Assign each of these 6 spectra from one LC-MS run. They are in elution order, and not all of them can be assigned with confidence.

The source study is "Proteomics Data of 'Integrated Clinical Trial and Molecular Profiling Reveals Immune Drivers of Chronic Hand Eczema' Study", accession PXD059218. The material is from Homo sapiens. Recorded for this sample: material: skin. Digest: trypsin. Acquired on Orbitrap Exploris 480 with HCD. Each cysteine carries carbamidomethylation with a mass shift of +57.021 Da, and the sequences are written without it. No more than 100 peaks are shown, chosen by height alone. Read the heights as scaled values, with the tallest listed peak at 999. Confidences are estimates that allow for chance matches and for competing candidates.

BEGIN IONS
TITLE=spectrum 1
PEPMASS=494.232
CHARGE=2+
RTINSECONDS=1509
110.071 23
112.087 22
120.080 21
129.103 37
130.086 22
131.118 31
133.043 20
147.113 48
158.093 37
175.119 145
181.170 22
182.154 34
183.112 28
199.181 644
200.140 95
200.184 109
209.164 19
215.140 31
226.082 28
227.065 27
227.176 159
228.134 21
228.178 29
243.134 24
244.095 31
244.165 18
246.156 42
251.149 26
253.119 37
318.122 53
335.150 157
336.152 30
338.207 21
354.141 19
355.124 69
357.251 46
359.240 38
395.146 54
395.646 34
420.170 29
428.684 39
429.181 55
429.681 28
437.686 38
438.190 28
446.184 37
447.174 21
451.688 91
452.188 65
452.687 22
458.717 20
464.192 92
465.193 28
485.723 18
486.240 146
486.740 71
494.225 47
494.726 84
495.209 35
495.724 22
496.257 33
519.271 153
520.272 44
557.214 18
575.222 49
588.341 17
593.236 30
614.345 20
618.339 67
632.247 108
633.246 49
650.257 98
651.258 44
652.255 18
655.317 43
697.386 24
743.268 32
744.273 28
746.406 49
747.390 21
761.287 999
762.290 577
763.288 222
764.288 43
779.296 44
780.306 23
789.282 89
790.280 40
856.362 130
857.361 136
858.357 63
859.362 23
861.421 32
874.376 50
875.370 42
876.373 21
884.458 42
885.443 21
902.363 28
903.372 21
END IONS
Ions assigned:
175.119  y1 +R
335.150  y2 +C
464.192  y3 +E
593.236  y4 +E
650.257  y5 +G
761.287  y6 +E[Dehydrated]
874.376  y7 +L
437.686  y7 2+
227.176  b2 +LL
338.207  b3 +E[Dehydrated]
158.093  y1-NH3
318.122  y2-NH3
446.184  y3-H2O
575.222  y4-H2O
632.247  y5-H2O
856.362  y7-H2O
428.684  y7-H2O 2+
429.181  y7-NH3 2+
209.164  b2-H2O
199.181  a2
485.723  prec-NH3 2+
112.087  imm. R-NH3
133.043  imm. C(cam)
200.184  a2 iso1
228.178  b2 iso1
336.152  y2 iso1
429.681  y7-NH3 2+ iso1
438.190  y7 2+ iso1
465.193  y3 iso1
633.246  y5-H2O iso1
651.258  y5 iso1
652.255  y5 iso2
762.290  y6 iso1
763.288  y6 iso2
764.288  y6 iso3
857.361  y7-H2O iso1
858.357  y7-H2O iso2
859.362  y7-H2O iso3
What it could be: {"LLE[Dehydrated]GEECR": "tentative", "LLEGE[Dehydrated]ECR": "speculative"}
Precursor neutral mass: 986.449 Da

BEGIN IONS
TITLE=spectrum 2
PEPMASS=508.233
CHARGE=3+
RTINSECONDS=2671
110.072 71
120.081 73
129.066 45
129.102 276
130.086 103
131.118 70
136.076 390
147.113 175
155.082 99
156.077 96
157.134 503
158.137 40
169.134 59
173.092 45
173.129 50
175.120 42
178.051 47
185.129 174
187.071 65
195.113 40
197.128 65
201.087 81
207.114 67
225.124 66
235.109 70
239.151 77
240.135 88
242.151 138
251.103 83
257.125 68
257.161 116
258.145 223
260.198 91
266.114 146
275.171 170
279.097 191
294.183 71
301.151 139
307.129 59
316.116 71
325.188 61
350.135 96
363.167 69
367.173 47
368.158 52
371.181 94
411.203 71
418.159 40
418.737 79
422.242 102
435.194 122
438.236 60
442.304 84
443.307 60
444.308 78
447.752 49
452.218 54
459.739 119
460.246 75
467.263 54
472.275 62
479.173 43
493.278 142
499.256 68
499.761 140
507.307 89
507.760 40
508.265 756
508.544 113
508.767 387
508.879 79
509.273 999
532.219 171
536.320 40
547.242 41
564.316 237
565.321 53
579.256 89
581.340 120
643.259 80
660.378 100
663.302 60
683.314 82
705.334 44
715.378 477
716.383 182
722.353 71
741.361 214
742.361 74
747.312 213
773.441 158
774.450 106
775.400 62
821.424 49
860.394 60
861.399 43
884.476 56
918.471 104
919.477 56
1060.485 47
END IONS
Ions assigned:
156.077  y1 +H
257.125  y2 +T
129.066  y2 2+
532.219  y4 +M[Oxidation]Q
747.312  y6 +SQ
860.394  y7 +L
185.129  b2 +AL
663.302  b6
367.173  y3-H2O
368.158  y3-NH3
683.314  y6-CH4SO
157.134  a2
316.116  internal DAE
350.135  internal YDA
110.072  imm. H
136.076  imm. Y
158.137  a2 iso1
861.399  y7 iso1
What it could be: {"ALYDAELSQM[Oxidation]QTH": "good"}
PTMs: oxidation on M10
Theoretical neutral mass: 1521.6770 Da
Cleavages seen: 6 of 12
Precursor neutral mass: 1521.677 Da

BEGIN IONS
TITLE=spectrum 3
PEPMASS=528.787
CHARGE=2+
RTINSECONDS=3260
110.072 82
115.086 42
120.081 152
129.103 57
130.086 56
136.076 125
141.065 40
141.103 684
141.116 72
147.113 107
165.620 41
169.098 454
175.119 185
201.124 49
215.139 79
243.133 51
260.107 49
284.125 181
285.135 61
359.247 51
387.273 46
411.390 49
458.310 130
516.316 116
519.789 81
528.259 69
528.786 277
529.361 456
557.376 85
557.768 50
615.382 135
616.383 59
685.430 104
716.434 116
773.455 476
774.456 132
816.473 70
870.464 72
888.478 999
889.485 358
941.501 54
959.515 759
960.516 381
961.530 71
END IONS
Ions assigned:
175.119  y1 +R
387.273  y3 +LV
516.316  y4 +E
615.382  y5 +V
716.434  y6 +T
773.455  y7 +G
888.478  y8 +D
959.515  y9 +A
169.098  b2 +PA
284.125  b3 +D
870.464  y8-H2O
941.501  y9-H2O
141.103  a2
519.789  prec-H2O 2+
528.786  prec 2+
201.124  internal TV
215.139  internal EL-CO
243.133  internal EL
616.383  y5 iso1
774.456  y7 iso1
889.485  y8 iso1
960.516  y9 iso1
What it could be: {"PADGTVELVR": "firm"}
PTMs: none
Theoretical neutral mass: 1055.5611 Da
Cleavages seen: 8 of 9
Organism: Homo sapiens
Precursor neutral mass: 1055.559 Da

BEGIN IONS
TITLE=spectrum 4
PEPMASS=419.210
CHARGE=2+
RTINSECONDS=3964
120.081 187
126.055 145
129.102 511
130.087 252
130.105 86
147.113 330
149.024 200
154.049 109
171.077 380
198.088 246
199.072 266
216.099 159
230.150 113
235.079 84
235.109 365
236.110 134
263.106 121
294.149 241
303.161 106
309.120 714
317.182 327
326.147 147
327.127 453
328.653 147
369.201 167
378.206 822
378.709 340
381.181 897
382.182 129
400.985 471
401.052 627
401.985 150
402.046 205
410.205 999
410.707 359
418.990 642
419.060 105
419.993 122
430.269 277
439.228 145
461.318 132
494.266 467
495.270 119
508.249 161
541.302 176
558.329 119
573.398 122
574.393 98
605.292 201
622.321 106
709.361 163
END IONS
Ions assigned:
147.113  y1 +K
294.149  y2 +M[Oxidation]
381.181  y3 +S
494.266  y4 +L
622.321  y5 +Q
709.361  y6 +S
216.099  b2 +QS
129.102  y1-H2O
130.087  y1-NH3
230.150  y2-CH4SO
317.182  y3-CH4SO
430.269  y4-CH4SO
558.329  y5-CH4SO
605.292  y5-NH3
198.088  b2-H2O
199.072  b2-NH3
326.147  b3-H2O
327.127  b3-NH3
439.228  b4-H2O
410.205  prec-H2O 2+
130.105  y1-H2O iso1
382.182  y3 iso1
410.707  prec-H2O 2+ iso1
495.270  y4 iso1
What it could be: {"QSQLSM[Oxidation]K": "firm"}
PTMs: oxidation on M6
Theoretical neutral mass: 836.4062 Da
Cleavages seen: 6 of 6
Precursor neutral mass: 836.405 Da

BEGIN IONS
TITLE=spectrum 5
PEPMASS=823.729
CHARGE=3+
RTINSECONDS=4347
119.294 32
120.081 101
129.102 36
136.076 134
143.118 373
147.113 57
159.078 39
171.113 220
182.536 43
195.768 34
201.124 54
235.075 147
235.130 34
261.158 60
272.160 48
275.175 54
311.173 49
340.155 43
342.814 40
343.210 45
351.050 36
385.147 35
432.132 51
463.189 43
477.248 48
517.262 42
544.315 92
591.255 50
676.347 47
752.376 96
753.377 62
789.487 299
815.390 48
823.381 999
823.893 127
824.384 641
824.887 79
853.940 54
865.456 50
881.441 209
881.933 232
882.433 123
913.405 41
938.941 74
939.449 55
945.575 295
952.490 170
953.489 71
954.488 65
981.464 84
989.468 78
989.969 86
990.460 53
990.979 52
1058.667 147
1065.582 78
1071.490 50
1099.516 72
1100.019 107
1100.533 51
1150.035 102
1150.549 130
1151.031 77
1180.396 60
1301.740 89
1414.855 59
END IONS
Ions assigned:
147.113  y1 +K
275.175  y2 +Q
477.248  y4 +AM
752.376  y6 +FQ
865.456  y7 +L
952.490  y8 +S
1065.582  y9 +I
938.941  y16 2+
989.468  y17 2+ +T
1099.516  y19 2+ +GY
1150.035  y20 2+ +T
171.113  b2 +AV
272.160  b3 +T
129.102  y1-H2O
311.173  b4-H2O
143.118  a2
159.078  internal TG
201.124  internal VT
261.158  internal LF
120.081  imm. F
136.076  imm. Y
753.377  y6 iso1
939.449  y16 2+ iso1
953.489  y8 iso1
954.488  y8 iso2
989.969  y17 2+ iso1
1100.019  y19 2+ iso1
What it could be: {"AVTGYTDPYTGQQISLFQAMQK with a sodium ion in place of a proton (+21.982 Da); the site is not settled": "good"}
Organism: Homo sapiens
Precursor neutral mass: 2468.165 Da

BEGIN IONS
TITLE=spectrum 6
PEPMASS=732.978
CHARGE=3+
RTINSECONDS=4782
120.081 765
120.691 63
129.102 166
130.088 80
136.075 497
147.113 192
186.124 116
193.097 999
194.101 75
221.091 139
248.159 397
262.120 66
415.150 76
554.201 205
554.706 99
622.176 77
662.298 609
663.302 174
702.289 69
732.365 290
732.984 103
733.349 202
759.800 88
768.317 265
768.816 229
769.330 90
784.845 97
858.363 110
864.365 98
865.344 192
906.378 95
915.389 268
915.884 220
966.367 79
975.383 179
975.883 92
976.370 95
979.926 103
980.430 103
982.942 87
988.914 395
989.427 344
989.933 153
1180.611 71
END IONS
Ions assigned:
147.113  y1 +K
248.159  y2 +T
662.298  y6
864.365  y8 +SD
858.363  y15 2+
915.389  y16 2+ +N
988.914  y17 2+ +F
221.091  b2 +GY
129.102  y1-H2O
130.088  y1-NH3
906.378  y16-H2O 2+
979.926  y17-H2O 2+
193.097  a2
262.120  internal FN
120.081  imm. F
136.075  imm. Y
194.101  a2 iso1
663.302  y6 iso1
915.884  y16 2+ iso1
980.430  y17-H2O 2+ iso1
What it could be: {"GYFNEELSEILSDPSDDTK and a potassium ion in place of a proton (+37.956 Da), position not fixed by the fragments": "tentative"}
Precursor neutral mass: 2195.912 Da